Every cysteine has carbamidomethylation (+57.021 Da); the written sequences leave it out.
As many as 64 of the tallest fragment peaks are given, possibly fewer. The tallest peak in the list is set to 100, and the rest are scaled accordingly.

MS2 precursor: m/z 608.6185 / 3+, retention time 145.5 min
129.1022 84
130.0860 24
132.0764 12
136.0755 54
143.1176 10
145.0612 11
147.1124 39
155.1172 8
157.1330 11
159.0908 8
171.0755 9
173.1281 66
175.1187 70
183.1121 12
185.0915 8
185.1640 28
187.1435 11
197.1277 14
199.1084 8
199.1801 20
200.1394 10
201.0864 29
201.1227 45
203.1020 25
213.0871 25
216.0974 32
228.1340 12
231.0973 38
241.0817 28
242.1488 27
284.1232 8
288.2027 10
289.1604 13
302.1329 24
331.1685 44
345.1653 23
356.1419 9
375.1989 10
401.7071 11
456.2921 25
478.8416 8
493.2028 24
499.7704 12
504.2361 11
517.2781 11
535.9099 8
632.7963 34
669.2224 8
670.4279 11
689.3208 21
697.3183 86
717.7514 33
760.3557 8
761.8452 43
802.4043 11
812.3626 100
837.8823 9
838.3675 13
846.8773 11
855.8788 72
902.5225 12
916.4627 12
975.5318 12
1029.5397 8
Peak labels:
812.36 y13++
697.32 y11++
855.88 y14++
175.12 y1
173.13 a2
201.12 b2
761.85 y12++
632.80 y10++
183.11 b2-H2O
846.88 y14-H2O++
504.24 y4
375.20 y3
Best match: LSTEEAERQFEEAER - high, 99%
Formula: C75H118N22O31 | Monoisotopic mass: 1822.8333 Da | Neutral mass: 1822.834 Da

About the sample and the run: The biological source of the sample is Trichoplax sp. H2. Sample conditions: material: whole animals. Protein cleavage by trypsin. Measured on Q Exactive (HCD).